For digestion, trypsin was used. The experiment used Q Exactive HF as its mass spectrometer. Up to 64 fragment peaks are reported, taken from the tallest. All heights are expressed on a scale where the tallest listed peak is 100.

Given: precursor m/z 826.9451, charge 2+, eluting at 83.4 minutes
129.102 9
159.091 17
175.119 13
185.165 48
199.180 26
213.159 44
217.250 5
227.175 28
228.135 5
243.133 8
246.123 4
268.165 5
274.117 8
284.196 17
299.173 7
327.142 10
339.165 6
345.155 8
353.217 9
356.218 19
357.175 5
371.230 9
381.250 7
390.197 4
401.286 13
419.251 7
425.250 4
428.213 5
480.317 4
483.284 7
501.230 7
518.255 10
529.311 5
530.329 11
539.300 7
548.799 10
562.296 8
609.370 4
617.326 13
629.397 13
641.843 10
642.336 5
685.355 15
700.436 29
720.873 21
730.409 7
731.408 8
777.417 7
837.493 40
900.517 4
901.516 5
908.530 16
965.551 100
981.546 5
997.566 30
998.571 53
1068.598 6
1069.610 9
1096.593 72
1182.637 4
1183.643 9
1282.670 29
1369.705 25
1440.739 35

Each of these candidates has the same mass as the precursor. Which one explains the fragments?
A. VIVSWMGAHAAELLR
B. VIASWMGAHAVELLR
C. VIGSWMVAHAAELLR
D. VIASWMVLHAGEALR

B.

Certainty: high, 90%
Labelled peaks: 159.09 immonium W | 175.12 y1 | 185.17 a2 | 213.16 b2 | 243.13 int(EL) | 246.12 int(SW-CO) | 274.12 int(SW) | 284.20 b3 | 327.14 int(ASW-H2O) | 345.16 int(ASW) | 353.22 b4-H2O | 371.23 b4 | 401.29 y3 | 419.25 y7(2+) | 483.28 y9(2+) | 530.33 y4 | 539.30 b5-H2O | 548.80 y10(2+) | 629.40 y5 | 641.84 y11(2+) | 685.36 y12(2+) | 700.44 y6 | 720.87 y13(2+) | 777.42 y14(2+) | 837.49 y7 | 908.53 y8 | 965.55 y9 | 1096.59 y10 | 1282.67 y11 | 1369.71 y12 | 1440.74 y13
Probably mixed in: LLELNAPGIIVQNEK/2 at m/z 825.97, with 227.18 b2 | 356.22 b3 | 390.20 y3 | 518.26 y4 | 617.33 y5 | 730.41 y6 | 900.52 y8 | 997.57 y9 | 1068.60 y10